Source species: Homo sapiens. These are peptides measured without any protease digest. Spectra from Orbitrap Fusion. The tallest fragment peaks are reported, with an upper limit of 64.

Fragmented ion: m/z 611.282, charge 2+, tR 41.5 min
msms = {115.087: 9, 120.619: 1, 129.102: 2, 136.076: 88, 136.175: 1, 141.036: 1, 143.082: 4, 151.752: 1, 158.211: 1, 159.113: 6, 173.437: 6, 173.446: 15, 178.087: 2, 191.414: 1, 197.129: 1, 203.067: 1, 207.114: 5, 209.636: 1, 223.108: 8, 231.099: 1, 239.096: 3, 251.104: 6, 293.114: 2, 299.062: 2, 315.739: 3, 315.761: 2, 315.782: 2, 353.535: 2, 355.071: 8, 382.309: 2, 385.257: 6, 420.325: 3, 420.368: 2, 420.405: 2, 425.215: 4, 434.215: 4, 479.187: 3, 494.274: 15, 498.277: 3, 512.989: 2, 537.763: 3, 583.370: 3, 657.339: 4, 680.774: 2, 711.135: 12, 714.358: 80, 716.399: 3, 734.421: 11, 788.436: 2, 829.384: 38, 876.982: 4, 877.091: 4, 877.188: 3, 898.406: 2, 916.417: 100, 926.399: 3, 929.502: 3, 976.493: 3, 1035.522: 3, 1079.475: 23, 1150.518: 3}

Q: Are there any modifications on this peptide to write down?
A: No, nothing to report.

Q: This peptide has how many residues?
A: 11 residues long.

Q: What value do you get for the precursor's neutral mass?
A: The neutral mass is 1220.549 Da, from (m/z − 1.00728) × 2.

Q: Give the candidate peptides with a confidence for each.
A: AAYSDGYGRVY, 0.99

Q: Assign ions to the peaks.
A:
y4: 494.274
y5: 657.339
y6: 714.358
y7: 829.384
y8: 916.417
y9: 1079.475
y10: 1150.518
b2: 143.082
y8-H2O: 898.406
a2: 115.087
internal-SD: 203.067
internal-YS-CO: 223.108
internal-YS: 251.104
internal-GYGR: 434.215
Imm-Y: 136.076

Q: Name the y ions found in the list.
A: y4, y5, y6, y7, y8, y9 and y10.

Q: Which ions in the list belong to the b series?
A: b2.